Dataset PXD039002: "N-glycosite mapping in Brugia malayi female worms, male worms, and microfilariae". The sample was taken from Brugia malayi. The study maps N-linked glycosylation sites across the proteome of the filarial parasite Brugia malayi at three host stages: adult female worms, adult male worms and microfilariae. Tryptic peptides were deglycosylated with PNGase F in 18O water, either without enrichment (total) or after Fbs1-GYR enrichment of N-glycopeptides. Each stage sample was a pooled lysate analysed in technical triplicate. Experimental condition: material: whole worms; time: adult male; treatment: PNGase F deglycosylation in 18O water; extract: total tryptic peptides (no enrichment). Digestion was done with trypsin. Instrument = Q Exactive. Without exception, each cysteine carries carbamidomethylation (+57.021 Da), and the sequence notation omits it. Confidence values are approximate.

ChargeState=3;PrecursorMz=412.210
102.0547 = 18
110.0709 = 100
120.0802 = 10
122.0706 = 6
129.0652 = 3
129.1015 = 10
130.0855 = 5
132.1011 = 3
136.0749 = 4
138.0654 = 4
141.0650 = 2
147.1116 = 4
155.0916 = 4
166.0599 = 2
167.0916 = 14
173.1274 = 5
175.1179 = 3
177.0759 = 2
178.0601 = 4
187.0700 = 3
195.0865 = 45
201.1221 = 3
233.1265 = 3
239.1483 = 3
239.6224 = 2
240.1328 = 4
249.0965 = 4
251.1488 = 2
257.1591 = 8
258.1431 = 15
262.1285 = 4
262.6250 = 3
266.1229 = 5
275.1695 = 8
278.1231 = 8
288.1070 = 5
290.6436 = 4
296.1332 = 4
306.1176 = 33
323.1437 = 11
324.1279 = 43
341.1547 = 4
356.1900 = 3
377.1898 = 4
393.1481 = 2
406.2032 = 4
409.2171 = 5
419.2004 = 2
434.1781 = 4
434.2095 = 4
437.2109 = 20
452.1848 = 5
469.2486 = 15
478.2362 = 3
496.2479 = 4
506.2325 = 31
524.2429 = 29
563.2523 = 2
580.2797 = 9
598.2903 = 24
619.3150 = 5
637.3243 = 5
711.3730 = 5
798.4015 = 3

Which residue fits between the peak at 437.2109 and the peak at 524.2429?
The peaks are 87.0320 apart, matching serine (S) with residue mass 87.0320.

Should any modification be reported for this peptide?
The answer is no.

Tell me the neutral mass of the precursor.
1233.608 Da [(m/z − 1.00728) × 3].

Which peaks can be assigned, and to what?
147.1116 is y1 +K | 275.1695 is y2 +Q | 469.2486 is y4 +GH | 598.2903 is y5 +E | 711.3730 is y6 +I | 356.1900 is y6(2+) | 798.4015 is y7 +S | 195.0865 is b2 +HG | 324.1279 is b3 +E | 437.2109 is b4 +L | 524.2429 is b5 +S | 262.6250 is b5(2+) | 637.3243 is b6 +I | 129.1015 is y1-18 | 130.0855 is y1-17 | 257.1591 is y2-18 | 258.1431 is y2-17 | 580.2797 is y5-18 | 290.6436 is y5-18(2+) | 177.0759 is b2-18 | 306.1176 is b3-18 | 419.2004 is b4-18 | 506.2325 is b5-18 | 619.3150 is b6-18 | 167.0916 is a2 | 296.1332 is a3 | 409.2171 is a4 | 496.2479 is a5 | 406.2032 is prec-18(3+) | 173.1274 is int. LS-28 | 187.0700 is int. GE | 201.1221 is int. LS | 266.1229 is int. HQ | 323.1437 is int. GHQ | 452.1848 is int. EGHQ | 102.0547 is E immonium | 110.0709 is H immonium

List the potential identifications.
HGELSIEGHQK
Conf.: 99%

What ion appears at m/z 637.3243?
m/z 637.3243 is identified as b6, representing the first 6 residues (HGELSI), charge 1+.

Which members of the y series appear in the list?
y1, y2, y4, y5, y6 and y7.

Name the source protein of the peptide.
Bm9311 (bma-sip-1.1, A0A0J9Y9Q0), residues 101 to 111.

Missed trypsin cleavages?
No, none.